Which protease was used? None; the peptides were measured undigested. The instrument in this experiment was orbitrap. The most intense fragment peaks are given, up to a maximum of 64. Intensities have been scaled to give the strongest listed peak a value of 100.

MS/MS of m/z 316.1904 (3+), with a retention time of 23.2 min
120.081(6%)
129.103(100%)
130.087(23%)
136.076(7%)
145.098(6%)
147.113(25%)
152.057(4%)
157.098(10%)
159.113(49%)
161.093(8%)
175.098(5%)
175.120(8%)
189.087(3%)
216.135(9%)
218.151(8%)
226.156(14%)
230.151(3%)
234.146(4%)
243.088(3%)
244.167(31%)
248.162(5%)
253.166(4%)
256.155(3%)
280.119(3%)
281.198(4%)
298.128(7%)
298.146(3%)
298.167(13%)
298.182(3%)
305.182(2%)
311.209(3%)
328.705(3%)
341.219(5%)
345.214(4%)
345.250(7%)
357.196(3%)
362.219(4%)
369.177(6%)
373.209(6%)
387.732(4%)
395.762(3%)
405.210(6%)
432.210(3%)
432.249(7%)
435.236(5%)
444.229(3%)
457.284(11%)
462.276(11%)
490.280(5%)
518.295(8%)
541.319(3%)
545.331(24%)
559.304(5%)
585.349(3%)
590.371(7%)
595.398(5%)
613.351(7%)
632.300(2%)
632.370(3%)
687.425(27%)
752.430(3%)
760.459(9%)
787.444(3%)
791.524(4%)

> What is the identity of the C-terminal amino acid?
Lysine (K).

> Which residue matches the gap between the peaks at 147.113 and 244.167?
The gap equals 97.054 and corresponds to proline (P), which has a residue mass of 97.053.

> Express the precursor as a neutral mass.
The expression (m/z − 1.00728) × 3 evaluates to 945.549 Da.

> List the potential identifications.
SVSKLSTPK (very strong)

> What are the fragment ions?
[(129.103, "y1-H2O+"), (130.087, "y1-NH3+"), (147.113, "y1+"), (159.113, "a2+"), (226.156, "y2-H2O+"), (244.167, "y2+"), (328.705, "y6-NH3++"), (345.214, "y3+"), (432.249, "y4+"), (545.331, "y5+"), (760.459, "y7+")]

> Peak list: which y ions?
y1, y2, y3, y4, y5 and y7.

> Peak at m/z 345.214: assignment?
The peak at m/z 345.214 is assigned to y3+, which represents the last 3 residues (TPK), charge 1+.

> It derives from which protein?
Zinc finger and BTB domain-containing protein 1 (ZBTB1, Q9Y2K1), residues 197 to 205.